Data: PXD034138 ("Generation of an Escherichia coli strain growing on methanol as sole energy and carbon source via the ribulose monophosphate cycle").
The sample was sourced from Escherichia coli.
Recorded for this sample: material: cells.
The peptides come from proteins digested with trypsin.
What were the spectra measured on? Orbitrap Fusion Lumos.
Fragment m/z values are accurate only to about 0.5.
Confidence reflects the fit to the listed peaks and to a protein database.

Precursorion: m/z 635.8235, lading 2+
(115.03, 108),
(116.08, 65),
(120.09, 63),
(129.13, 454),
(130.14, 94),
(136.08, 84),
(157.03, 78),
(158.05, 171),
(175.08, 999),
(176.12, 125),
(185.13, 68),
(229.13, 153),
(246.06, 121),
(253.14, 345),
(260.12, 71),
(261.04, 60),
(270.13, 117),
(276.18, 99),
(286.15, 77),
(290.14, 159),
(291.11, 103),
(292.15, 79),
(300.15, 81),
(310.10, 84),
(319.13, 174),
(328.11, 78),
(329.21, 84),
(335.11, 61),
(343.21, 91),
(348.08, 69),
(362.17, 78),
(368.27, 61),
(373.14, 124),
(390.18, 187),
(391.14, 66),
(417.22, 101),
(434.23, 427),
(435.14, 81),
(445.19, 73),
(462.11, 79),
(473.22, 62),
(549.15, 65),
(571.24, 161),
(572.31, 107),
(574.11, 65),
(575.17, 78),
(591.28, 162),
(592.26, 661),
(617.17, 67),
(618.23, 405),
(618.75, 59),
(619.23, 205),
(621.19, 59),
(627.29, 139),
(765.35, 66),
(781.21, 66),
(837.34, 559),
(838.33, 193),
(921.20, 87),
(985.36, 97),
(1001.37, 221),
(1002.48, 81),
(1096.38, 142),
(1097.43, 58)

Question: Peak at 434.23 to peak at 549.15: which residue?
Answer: The separation is 114.92, consistent with aspartate (D) at residue mass 115.03.

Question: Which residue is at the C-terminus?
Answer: That is arginine (R).

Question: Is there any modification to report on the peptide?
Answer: No, none.

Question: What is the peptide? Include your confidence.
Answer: LRGYMTDMKR - secure

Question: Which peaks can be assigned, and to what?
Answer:
- 175.08: y1
- 434.23: y3
- 549.15: y4
- 781.21: y6
- 1001.37: y8
- 270.13: b2
- 621.19: b5
- 837.34: b7
- 1096.38: b9
- 157.03: y1-H2O
- 158.05: y1-NH3
- 286.15: y2-NH3
- 417.22: y3-NH3
- 253.14: b2-NH3
- 310.10: b3-NH3
- 473.22: b4-NH3
- 136.08: immonium Y
- 435.14: y3 isotope
- 838.33: b7 isotope
- 1002.48: y8 isotope
- 1097.43: b9 isotope

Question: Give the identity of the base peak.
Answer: For m/z 175.08, the assignment is y1: the last residue (R), charge 1+.

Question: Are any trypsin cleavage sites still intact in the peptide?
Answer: The missed-cleavage count is 2, with no cut after R2 and K9.

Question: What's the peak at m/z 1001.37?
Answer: Peak m/z 1001.37 -> y8: the last 8 residues (GYMTDMKR), charge 1+.